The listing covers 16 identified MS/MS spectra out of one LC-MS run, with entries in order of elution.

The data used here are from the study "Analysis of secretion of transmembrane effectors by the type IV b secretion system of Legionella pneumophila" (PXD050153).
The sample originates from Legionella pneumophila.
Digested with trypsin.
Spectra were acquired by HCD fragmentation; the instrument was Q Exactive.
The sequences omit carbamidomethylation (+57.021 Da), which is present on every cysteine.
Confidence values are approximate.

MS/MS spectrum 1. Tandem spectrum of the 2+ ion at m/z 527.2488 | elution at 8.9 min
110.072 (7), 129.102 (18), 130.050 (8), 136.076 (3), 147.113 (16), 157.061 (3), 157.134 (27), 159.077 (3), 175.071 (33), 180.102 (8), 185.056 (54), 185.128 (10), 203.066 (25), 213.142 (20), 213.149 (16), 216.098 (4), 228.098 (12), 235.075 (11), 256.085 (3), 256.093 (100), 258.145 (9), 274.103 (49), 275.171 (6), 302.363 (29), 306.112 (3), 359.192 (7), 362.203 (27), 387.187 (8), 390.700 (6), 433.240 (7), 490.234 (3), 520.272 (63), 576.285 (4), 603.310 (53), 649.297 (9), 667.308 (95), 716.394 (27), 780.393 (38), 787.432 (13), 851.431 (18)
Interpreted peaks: 256.093 (b3-H2O) | 667.308 (y6) | 520.272 (y5) | 185.056 (b2-H2O) | 603.310 (y6-CH4SO) | 274.103 (b3) | 780.393 (y7) | 175.071 (a2) | 157.134 (internal-AI-CO) | 362.203 (y3) | 716.394 (y7-CH4SO) | 203.066 (b2) | 851.431 (y8) | 129.102 (y1-H2O) | 147.113 (y1) | 787.432 (y8-CH4SO) | 235.075 (internal-M[Oxidation]S) | 185.128 (internal-AI) | 649.297 (y6-H2O) | 258.145 (y2-NH3) | 387.187 (b4) | 433.240 (y4) | 359.192 (a4) | 275.171 (y2) | 390.700 (y7^2) | 216.098 (internal-SQ) | 306.112 (internal-M[Oxidation]SA) | 159.077 (internal-SA)
Best match: DSAIM[Oxidation]SASQK
P(correct): 0.99
Lower-ranked matches: none
Modifications: oxidation on M5
Molecular formula: C41H72N12O18S
Theoretical neutral mass: 1052.4808 Da
Error: +2.1 ppm
Protein: OmpH family outer membrane protein (skp, A0A128SPV2)
Order not shown by the fragments: D1-S2

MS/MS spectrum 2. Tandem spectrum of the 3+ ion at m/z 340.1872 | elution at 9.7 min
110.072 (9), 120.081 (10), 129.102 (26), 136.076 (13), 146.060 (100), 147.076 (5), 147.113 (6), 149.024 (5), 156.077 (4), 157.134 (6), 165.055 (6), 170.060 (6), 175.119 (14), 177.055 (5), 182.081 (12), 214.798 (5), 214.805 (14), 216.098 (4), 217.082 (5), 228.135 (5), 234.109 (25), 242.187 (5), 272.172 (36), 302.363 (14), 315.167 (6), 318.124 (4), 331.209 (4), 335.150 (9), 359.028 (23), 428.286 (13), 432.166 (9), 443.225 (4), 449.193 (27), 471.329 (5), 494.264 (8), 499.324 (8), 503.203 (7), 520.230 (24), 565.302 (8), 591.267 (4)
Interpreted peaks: 449.193 (y3) | 520.230 (y4) | 175.119 (y1) | 428.286 (b4) | 335.150 (y2) | 432.166 (y3-NH3) | 499.324 (b5) | 503.203 (y4-NH3) | 471.329 (a5) | 242.187 (b2) | 591.267 (y5) | 318.124 (y2-NH3)
Best match: KLSVAANCR
P(correct): 0.99
Lower-ranked matches: none
Modifications: only the fixed ones
Molecular formula: C41H75N15O13S
Theoretical neutral mass: 1017.5389 Da
Error: +0.8 ppm
Order not shown by the fragments: K1-L2, S3-V4

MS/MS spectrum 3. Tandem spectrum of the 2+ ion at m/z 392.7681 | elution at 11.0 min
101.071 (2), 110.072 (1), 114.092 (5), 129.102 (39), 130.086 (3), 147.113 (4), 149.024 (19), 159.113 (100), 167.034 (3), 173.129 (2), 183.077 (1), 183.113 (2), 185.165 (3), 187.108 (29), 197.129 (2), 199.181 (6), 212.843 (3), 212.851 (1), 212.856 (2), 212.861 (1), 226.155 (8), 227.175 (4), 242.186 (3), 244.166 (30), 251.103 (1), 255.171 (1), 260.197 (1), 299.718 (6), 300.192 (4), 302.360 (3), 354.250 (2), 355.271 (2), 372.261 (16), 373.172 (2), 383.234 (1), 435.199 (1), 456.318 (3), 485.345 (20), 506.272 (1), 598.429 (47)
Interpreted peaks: 159.113 (a2) | 598.429 (y5) | 129.102 (y1-H2O) | 244.166 (y2) | 187.108 (b2) | 485.345 (y4) | 372.261 (y3) | 226.155 (y2-H2O) | 299.718 (y5^2) | 199.181 (internal-II-CO) | 147.113 (y1) | 227.175 (internal-II) | 300.192 (b3) | 242.186 (internal-IK) | 130.086 (y1-NH3) | 354.250 (y3-H2O) | 355.271 (internal-IIK)
Best match: SVIIKPK
P(correct): 0.99
Lower-ranked matches: none
Modifications: none
Molecular formula: C37H69N9O9
Theoretical neutral mass: 783.5218 Da
Error: -0.2 ppm
Order not shown by the fragments: S1-V2

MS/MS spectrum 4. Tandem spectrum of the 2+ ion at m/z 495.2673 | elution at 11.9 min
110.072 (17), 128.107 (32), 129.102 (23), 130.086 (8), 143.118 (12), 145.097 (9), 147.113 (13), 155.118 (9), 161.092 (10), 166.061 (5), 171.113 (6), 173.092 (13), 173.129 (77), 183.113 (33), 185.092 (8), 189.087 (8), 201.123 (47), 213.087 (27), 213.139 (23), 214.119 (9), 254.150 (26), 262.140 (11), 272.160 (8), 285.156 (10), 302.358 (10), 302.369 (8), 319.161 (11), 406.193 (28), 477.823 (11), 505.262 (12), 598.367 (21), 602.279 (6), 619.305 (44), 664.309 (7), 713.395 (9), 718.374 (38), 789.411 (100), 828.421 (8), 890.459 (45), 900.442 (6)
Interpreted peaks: 789.411 (y8) | 173.129 (a2) | 201.123 (b2) | 890.459 (y9) | 619.305 (y6) | 718.374 (y7) | 183.113 (b2-H2O) | 406.193 (y4) | 254.150 (b3-H2O) | 129.102 (y1-H2O) | 173.092 (internal-TA) | 147.113 (y1) | 143.118 (internal-AV-CO) | 505.262 (y5) | 319.161 (y3) | 262.140 (y2) | 285.156 (internal-AVN) | 145.097 (internal-TA-CO) | 214.119 (internal-VN) | 130.086 (y1-NH3) | 272.160 (b3) | 602.279 (y6-NH3) | 171.113 (internal-AV)
Best match: VTAVNVSGDK
P(correct): 0.99
Lower-ranked matches: none
Modifications: none
Molecular formula: C41H72N12O16
Theoretical neutral mass: 988.5189 Da
Error: +1.1 ppm
Protein: Lpg0081 family Dot/Icm T4SS effector (JBJ86_11830, A0AAN5T1D1)
Order not shown by the fragments: none

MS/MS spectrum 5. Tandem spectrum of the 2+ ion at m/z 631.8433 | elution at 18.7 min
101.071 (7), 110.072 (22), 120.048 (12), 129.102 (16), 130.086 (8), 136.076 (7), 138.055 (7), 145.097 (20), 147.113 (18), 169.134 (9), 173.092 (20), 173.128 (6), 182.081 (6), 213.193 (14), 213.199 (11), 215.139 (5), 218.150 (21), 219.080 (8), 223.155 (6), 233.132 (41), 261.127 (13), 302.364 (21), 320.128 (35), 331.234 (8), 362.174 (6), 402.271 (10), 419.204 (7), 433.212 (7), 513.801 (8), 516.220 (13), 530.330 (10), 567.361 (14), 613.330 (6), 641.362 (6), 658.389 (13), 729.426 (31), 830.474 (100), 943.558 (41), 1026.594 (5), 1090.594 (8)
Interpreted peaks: 830.474 (y8) | 233.132 (internal-M[Oxidation]I-CO) | 943.558 (y9) | 320.128 (b3) | 729.426 (y7) | 218.150 (y2) | 173.092 (b2) | 145.097 (a2) | 147.113 (y1) | 129.102 (y1-H2O) | 261.127 (internal-M[Oxidation]I) | 658.389 (y6) | 530.330 (y5) | 402.271 (y4) | 219.080 (internal-AM[Oxidation]) | 130.086 (y1-NH3) | 1090.594 (y10) | 331.234 (y3) | 101.071 (immonium Q) | 433.212 (b4) | 362.174 (internal-M[Oxidation]IT) | 641.362 (y6-NH3) | 1026.594 (y10-CH4SO) | 215.139 (internal-IT)
Best match: TAM[Oxidation]ITAQQALAK
P(correct): 0.99
Lower-ranked matches: none
Modifications: oxidation on M3
Molecular formula: C53H95N15O18S
Theoretical neutral mass: 1261.6700 Da
Error: +1.6 ppm
Protein: SURF1-like protein (JBJ86_08900, A0AAN5T0U8)
Order not shown by the fragments: T1-A2

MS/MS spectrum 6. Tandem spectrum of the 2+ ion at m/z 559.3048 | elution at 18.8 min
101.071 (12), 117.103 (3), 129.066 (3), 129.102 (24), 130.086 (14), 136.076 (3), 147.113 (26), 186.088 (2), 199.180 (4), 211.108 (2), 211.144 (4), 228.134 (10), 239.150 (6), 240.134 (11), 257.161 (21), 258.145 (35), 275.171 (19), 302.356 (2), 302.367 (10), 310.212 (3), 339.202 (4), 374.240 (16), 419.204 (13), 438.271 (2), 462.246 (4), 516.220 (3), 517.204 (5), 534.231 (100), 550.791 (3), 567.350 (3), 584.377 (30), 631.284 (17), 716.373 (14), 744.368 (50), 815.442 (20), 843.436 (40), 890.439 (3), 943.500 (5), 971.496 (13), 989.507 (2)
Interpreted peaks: 534.231 (b4) | 744.368 (b6) | 843.436 (b7) | 258.145 (y2-NH3) | 584.377 (y5) | 147.113 (y1) | 129.102 (y1-H2O) | 257.161 (y2-H2O) | 815.442 (a7) | 275.171 (y2) | 631.284 (b5) | 374.240 (y3) | 716.373 (a6) | 130.086 (y1-NH3) | 971.496 (b8) | 419.204 (b3) | 101.071 (immonium Q) | 228.134 (internal-VQ) | 943.500 (a8) | 517.204 (b4-NH3) | 211.144 (internal-PI) | 550.791 (parent-NH3^2) | 567.350 (y5-NH3) | 516.220 (b4-H2O) | 310.212 (internal-PIV) | 438.271 (internal-PIVQ)
Best match: RFDDPIVQK
P(correct): 0.99
Lower-ranked matches: none
Modifications: none
Molecular formula: C50H80N14O15
Theoretical neutral mass: 1116.5928 Da
Error: +2.0 ppm
Protein: Chaperone protein DnaK (dnaK, O32482)
Order not shown by the fragments: R1-D3

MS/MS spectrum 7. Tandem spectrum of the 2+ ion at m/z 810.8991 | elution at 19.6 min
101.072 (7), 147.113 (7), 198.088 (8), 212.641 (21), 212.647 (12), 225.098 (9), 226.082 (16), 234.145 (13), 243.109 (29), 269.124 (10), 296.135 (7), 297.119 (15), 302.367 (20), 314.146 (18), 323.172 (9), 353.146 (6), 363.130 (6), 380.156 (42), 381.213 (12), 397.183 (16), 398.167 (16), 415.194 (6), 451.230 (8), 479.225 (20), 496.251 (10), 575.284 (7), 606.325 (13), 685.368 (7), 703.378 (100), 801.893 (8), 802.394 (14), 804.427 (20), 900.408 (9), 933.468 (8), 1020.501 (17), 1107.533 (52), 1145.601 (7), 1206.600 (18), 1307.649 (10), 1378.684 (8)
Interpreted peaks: 703.378 (y6) | 1107.533 (y10) | 243.109 (b2) | 804.427 (y7) | 314.146 (b3) | 1206.600 (y11) | 1020.501 (y9) | 398.167 (b4-NH3) | 226.082 (b2-NH3) | 397.183 (b4-H2O) | 297.119 (b3-NH3) | 802.394 (parent-H2O^2+i) | 234.145 (y2) | 606.325 (y5) | 381.213 (y3) | 496.251 (b5-H2O) | 1307.649 (y12) | 900.408 (b9-H2O) | 225.098 (b2-H2O) | 323.172 (internal-PPQ) | 933.468 (y8) | 801.893 (parent-H2O^2) | 1378.684 (y13) | 296.135 (b3-H2O) | 685.368 (y6-H2O) | 101.072 (a1) | 147.113 (y1) | 415.194 (b4)
Best match: QNATVSSETPPQFSK
P(correct): 0.99
Lower-ranked matches: none
Modifications: none
Molecular formula: C69H109N19O26
Theoretical neutral mass: 1619.7791 Da
Error: +2.8 ppm
Protein: 2Fe-2S iron-sulfur cluster binding domain-containing protein (JBK99_16090, A0AAN5Q3G8)
Order not shown by the fragments: Q1-N2, P11-Q12

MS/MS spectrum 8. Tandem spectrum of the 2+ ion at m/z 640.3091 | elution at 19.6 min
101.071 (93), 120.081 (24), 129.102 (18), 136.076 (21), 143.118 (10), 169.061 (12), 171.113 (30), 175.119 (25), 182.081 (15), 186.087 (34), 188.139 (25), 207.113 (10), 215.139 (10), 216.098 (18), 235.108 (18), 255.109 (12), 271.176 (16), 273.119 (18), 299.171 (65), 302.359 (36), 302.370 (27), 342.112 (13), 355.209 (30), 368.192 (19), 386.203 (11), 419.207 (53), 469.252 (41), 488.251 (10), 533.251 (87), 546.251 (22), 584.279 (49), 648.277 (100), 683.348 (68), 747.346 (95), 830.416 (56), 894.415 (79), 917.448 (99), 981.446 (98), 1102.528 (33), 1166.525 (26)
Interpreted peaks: 648.277 (y5) | 917.448 (y8-CH4SO) | 981.446 (y8) | 747.346 (y6) | 101.071 (immonium Q) | 533.251 (y4) | 894.415 (y7) | 683.348 (y6-CH4SO) | 299.171 (b3) | 830.416 (y7-CH4SO) | 419.207 (y3) | 584.279 (y5-CH4SO) | 469.252 (y4-CH4SO) | 186.087 (internal-GQ) | 1102.528 (y10-CH4SO) | 171.113 (b2) | 355.209 (y3-CH4SO) | 1166.525 (y10) | 175.119 (y1) | 120.081 (immonium F) | 546.251 (y9-H2O^2) | 368.192 (b4-H2O) | 216.098 (internal-QS) | 273.119 (internal-GQS) | 235.108 (internal-SF) | 271.176 (a3) | 255.109 (internal-GQS-H2O) | 386.203 (b4) | 207.113 (internal-SF-CO) | 143.118 (a2)
Best match: IGQSFVDNPM[Oxidation]R
P(correct): 0.99
Lower-ranked matches: none
Modifications: oxidation on M10
Molecular formula: C54H86N16O18S
Theoretical neutral mass: 1278.6027 Da
Error: +0.8 ppm
Protein: Integral membrane protein (PIN domain superfamily) (lpg0623, Q5ZXV8)
Order not shown by the fragments: P9-M10

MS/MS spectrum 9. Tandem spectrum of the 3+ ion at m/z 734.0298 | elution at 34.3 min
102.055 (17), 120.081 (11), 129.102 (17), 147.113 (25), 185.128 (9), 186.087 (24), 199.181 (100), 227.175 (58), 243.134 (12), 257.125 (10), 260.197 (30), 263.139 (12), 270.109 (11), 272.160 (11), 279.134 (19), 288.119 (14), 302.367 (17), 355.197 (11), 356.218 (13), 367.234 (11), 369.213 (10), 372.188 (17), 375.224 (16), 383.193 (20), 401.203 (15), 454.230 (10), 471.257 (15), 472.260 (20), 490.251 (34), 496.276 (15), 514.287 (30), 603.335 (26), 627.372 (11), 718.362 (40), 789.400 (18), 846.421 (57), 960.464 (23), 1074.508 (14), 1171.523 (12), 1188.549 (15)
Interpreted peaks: 199.181 (a2) | 227.175 (b2) | 846.421 (y8) | 718.362 (y6) | 490.251 (y4) | 260.197 (y2) | 514.287 (b5) | 603.335 (y5) | 147.113 (y1) | 186.087 (internal-AN) | 960.464 (y9) | 789.400 (y7) | 129.102 (y1-H2O) | 102.055 (immonium E) | 375.224 (y3) | 1188.549 (y11) | 401.203 (internal-LESA) | 496.276 (b5-H2O) | 288.119 (internal-ESA) | 1074.508 (y10) | 356.218 (b3) | 243.134 (internal-LE) | 1171.523 (y11-NH3) | 270.109 (internal-ESA-H2O) | 272.160 (internal-SAI) | 627.372 (b6) | 257.125 (internal-ANA) | 185.128 (internal-AI)
Best match: LLESAIANAENNNGADIDDLK
P(correct): 0.99
Lower-ranked matches: none
Modifications: none
Molecular formula: C91H150N26O37
Theoretical neutral mass: 2199.0655 Da
Error: +0.9 ppm
Protein: Large ribosomal subunit protein uL22 (rplV, Q5ZYN8)
Order not shown by the fragments: S4-A5, A7-E10

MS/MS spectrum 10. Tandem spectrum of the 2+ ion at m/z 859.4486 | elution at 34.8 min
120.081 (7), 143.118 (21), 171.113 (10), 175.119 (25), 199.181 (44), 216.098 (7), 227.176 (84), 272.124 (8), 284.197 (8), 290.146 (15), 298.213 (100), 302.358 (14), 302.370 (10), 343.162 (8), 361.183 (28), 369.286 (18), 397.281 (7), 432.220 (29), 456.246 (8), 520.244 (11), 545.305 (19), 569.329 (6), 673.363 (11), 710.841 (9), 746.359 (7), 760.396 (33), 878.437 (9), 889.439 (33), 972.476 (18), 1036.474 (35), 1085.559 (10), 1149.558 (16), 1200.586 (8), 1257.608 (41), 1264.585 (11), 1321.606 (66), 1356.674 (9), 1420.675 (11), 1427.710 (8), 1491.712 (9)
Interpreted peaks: 298.213 (b3) | 227.176 (b2) | 1321.606 (y12) | 199.181 (a2) | 1257.608 (y12-CH4SO) | 1036.474 (y9) | 760.396 (y7) | 889.439 (y8) | 432.220 (y4) | 361.183 (y3) | 175.119 (y1) | 143.118 (internal-AV-CO) | 545.305 (y5) | 972.476 (y9-CH4SO) | 369.286 (a4) | 1149.558 (y10) | 290.146 (y2) | 673.363 (y6) | 1264.585 (y11) | 1420.675 (y13) | 1085.559 (y10-CH4SO) | 171.113 (internal-AV) | 1356.674 (y13-CH4SO) | 1491.712 (y14) | 710.841 (y13^2) | 1427.710 (y14-CH4SO) | 284.197 (internal-LAV) | 272.124 (internal-VGD) | 343.162 (internal-AVGD) | 1200.586 (y11-CH4SO) | 397.281 (b4) | 216.098 (internal-SQ) | 746.359 (y14^2) | 569.329 (b6)
Best match: LLAVGDLM[Oxidation]ESQLAADR
P(correct): 0.99
Lower-ranked matches: none
Modifications: oxidation on M8
Molecular formula: C72H124N20O26S
Theoretical neutral mass: 1716.8716 Da
Error: +6.4 ppm
Protein: NADH-quinone oxidoreductase subunit I (nuoI, Q5ZRU6)
Order not shown by the fragments: none

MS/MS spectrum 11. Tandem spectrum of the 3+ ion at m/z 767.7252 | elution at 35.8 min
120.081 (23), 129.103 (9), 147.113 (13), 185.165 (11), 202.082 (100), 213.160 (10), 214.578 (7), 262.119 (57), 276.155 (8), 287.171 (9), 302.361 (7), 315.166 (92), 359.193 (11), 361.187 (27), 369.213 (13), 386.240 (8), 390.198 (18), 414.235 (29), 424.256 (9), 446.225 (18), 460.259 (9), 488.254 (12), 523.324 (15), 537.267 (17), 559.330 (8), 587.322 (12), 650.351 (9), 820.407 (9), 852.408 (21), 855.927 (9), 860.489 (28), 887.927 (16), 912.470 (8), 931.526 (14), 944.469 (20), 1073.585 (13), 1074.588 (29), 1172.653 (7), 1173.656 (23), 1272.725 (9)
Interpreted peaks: 202.082 (b2) | 315.166 (b3) | 262.119 (internal-FN) | 414.235 (b4) | 860.489 (y7) | 120.081 (immonium F) | 852.408 (y16^2) | 944.469 (y18^2) | 390.198 (y3) | 537.267 (y4) | 887.927 (y17^2) | 931.526 (y8) | 147.113 (y1) | 185.165 (internal-LV-CO) | 213.160 (internal-LV) | 129.103 (y1-H2O) | 287.171 (a3) | 855.927 (y17-CH4SO^2) | 650.351 (y5) | 820.407 (y16-CH4SO^2) | 386.240 (a4) | 912.470 (y18-CH4SO^2) | 276.155 (y2)
Best match: SNLVLAGGTDAM[Oxidation]SHAPLLFNEK
P(correct): 0.99
Lower-ranked matches: none
Modifications: oxidation on M12
Molecular formula: C100H161N27O33S
Theoretical neutral mass: 2300.1471 Da
Error: +2.9 ppm
Order not shown by the fragments: S1-N2, G7-H14, P16-L17

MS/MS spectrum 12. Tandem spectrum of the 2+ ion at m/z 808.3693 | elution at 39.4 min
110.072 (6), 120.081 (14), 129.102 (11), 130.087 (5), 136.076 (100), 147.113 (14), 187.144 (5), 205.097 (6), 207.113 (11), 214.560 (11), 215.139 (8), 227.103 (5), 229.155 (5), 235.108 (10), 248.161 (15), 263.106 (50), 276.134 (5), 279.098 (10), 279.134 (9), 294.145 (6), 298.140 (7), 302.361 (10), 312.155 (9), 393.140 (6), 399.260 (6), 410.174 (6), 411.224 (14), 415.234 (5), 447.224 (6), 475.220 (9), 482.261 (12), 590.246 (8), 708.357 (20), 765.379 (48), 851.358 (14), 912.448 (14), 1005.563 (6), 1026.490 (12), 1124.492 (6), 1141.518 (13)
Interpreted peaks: 136.076 (immonium Y) | 765.379 (y7) | 708.357 (y6) | 248.161 (y2) | 120.081 (immonium F) | 411.224 (y3) | 912.448 (y8) | 851.358 (b7) | 147.113 (y1) | 1141.518 (y10) | 1026.490 (y9) | 482.261 (y4) | 129.102 (y1-H2O) | 207.113 (internal-AY-CO) | 235.108 (internal-AY) | 279.098 (internal-YD) | 312.155 (b3) | 475.220 (b4) | 590.246 (b5) | 298.140 (internal-PEA) | 447.224 (a4) | 205.097 (internal-FG) | 1124.492 (y10-NH3) | 294.145 (b3-H2O) | 393.140 (internal-YDN) | 227.103 (internal-PE) | 130.087 (y1-NH3)
Best match: [Gln->pyro-Glu]-QSLYDNFGPEAYTK
P(correct): 0.99
Lower-ranked matches: none
Modifications: cyclisation to pyroglutamate on the N-terminus
Molecular formula: C74H102N16O25
Theoretical neutral mass: 1614.7202 Da
Error: +2.4 ppm
Order not shown by the fragments: Q1-L3, P9-E10

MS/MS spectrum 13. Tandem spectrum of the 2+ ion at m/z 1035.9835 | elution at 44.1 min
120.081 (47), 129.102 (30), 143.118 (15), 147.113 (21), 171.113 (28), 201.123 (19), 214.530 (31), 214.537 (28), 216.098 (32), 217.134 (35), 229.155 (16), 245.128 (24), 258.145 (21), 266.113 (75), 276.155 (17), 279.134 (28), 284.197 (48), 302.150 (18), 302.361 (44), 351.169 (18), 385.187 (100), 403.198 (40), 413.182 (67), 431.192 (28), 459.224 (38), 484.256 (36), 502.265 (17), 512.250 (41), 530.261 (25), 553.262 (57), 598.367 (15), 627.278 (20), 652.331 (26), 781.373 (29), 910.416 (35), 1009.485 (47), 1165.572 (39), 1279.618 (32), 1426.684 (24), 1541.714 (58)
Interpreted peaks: 266.113 (b3-H2O) | 413.182 (b4-H2O) | 1541.714 (y13) | 553.262 (y4) | 120.081 (immonium F) | 1009.485 (y8) | 512.250 (b5-H2O) | 403.198 (a4) | 1165.572 (y10) | 459.224 (internal-PFVD) | 910.416 (y7) | 217.134 (internal-PF-CO) | 1279.618 (y11) | 129.102 (y1-H2O) | 781.373 (y6) | 431.192 (b4) | 652.331 (y5) | 530.261 (b5) | 245.128 (internal-PF) | 1426.684 (y12) | 147.113 (y1) | 258.145 (y2-H2O) | 627.278 (b6-H2O) | 302.150 (internal-GPF) | 276.155 (y2) | 502.265 (a5)
Best match: EGPFVDFNGVVEEVNYEK
P(correct): 0.99
Lower-ranked matches: none
Modifications: none
Molecular formula: C94H135N21O32
Theoretical neutral mass: 2069.9582 Da
Error: -2.8 ppm
Protein: Transcription termination/antitermination protein NusG (nusG, A0A2S6F5I9)
Order not shown by the fragments: E1-F4, G9-V10, N15-Y16

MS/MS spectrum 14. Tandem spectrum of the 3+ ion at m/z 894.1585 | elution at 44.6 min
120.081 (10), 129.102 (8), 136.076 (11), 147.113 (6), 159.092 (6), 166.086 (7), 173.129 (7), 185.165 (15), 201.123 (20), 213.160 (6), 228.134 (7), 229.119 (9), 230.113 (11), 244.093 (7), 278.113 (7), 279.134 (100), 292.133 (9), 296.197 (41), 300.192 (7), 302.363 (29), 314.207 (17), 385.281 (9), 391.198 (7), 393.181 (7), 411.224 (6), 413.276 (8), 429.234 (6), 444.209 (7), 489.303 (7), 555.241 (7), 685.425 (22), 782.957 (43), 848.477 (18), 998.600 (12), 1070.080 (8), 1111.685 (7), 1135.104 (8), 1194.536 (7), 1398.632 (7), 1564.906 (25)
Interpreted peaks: 782.957 (y15^2) | 296.197 (b3-H2O) | 1564.906 (y15) | 685.425 (y7) | 201.123 (b2) | 848.477 (y16^2) | 314.207 (b3) | 185.165 (internal-LV-CO) | 998.600 (y10) | 230.113 (internal-SAA) | 385.281 (a4) | 229.119 (internal-VE) | 413.276 (b4) | 129.102 (y1-H2O) | 1070.080 (y20^2) | 444.209 (internal-SENL) | 228.134 (internal-NL) | 244.093 (internal-EN) | 300.192 (internal-SLV) | 173.129 (a2) | 489.303 (y5) | 1111.685 (y11) | 429.234 (internal-SLVE) | 213.160 (internal-LV) | 147.113 (y1)
Best match: LSLVESENLMPQDLINAKPVSAAIK
P(correct): 0.90
Lower-ranked matches: none
Modifications: none
Molecular formula: C118H202N30O38S
Theoretical neutral mass: 2679.4517 Da
Error: +0.7 ppm
Protein: DNA-directed RNA polymerase subunit beta (rpoB, O86094)
Order not shown by the fragments: L1-S2, S6-L9, P11-L14, N16-K18, P19-V20, S21-I24

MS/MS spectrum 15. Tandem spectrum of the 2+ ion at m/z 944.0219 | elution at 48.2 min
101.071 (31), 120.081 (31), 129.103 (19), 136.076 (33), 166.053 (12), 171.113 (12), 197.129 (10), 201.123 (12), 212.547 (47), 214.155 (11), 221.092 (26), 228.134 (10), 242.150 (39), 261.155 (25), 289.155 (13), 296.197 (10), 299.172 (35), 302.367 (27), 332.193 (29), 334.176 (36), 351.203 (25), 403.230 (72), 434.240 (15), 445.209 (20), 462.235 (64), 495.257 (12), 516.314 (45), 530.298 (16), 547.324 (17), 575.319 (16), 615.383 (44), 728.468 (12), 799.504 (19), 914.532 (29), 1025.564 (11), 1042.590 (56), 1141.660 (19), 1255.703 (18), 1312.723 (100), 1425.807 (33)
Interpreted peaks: 1312.723 (y14) | 403.230 (y5) | 462.235 (b4) | 1042.590 (y11) | 516.314 (y6) | 615.383 (y7) | 242.150 (internal-LQ) | 334.176 (b3) | 299.172 (internal-GLQ) | 1425.807 (y15) | 136.076 (immonium Y) | 101.071 (immonium Q) | 914.532 (y10) | 332.193 (y4) | 221.092 (b2) | 261.155 (y3) | 445.209 (b4-NH3) | 1141.660 (y12) | 799.504 (y9) | 129.103 (y1-H2O) | 1255.703 (y13) | 547.324 (a5) | 575.319 (b5) | 434.240 (a4) | 171.113 (internal-GL) | 728.468 (y8) | 214.155 (internal-LQ-CO) | 1025.564 (y11-NH3) | 228.134 (internal-VQ)
Best match: YGLQIGNVQDAIVIAAGGK
P(correct): 0.99
Lower-ranked matches: none
Modifications: none
Molecular formula: C84H139N23O26
Theoretical neutral mass: 1886.0262 Da
Error: +1.6 ppm
Order not shown by the fragments: Y1-G2, G17-K19

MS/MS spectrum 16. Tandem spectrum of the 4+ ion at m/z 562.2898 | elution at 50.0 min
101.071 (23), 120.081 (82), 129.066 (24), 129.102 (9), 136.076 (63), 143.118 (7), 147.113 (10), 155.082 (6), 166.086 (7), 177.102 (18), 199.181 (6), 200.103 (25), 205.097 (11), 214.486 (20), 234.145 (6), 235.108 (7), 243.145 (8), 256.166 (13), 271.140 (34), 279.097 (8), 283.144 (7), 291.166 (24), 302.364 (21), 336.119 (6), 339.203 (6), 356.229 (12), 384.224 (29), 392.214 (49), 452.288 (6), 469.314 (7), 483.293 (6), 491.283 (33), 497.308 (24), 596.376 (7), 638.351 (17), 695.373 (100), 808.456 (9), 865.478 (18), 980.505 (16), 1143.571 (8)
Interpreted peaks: 695.373 (y7) | 120.081 (immonium F) | 136.076 (immonium Y) | 392.214 (y4) | 271.140 (b4) | 491.283 (y5) | 384.224 (b5) | 200.103 (b3) | 497.308 (b6) | 291.166 (y3) | 129.066 (b2) | 101.071 (a2) | 177.102 (internal-GF-CO) | 865.478 (y9) | 638.351 (y6) | 980.505 (y10) | 256.166 (internal-AAI) | 356.229 (a5) | 205.097 (internal-GF) | 147.113 (y1) | 808.456 (y8) | 129.102 (y1-H2O) | 1143.571 (y11) | 279.097 (internal-YD) | 243.145 (a4) | 596.376 (b7) | 469.314 (a6) | 336.119 (internal-YDG) | 234.145 (y2)
Best match: GAAAILVGTSDFYDGIGFVTGSK
P(correct): 0.99
Lower-ranked matches: none
Modifications: none
Molecular formula: C102H156N24O33
Theoretical neutral mass: 2245.1267 Da
Error: +1.5 ppm
Protein: Major outer membrane protein (lpg2961, Q5ZRC1)
Order not shown by the fragments: G1-A2, G8-F12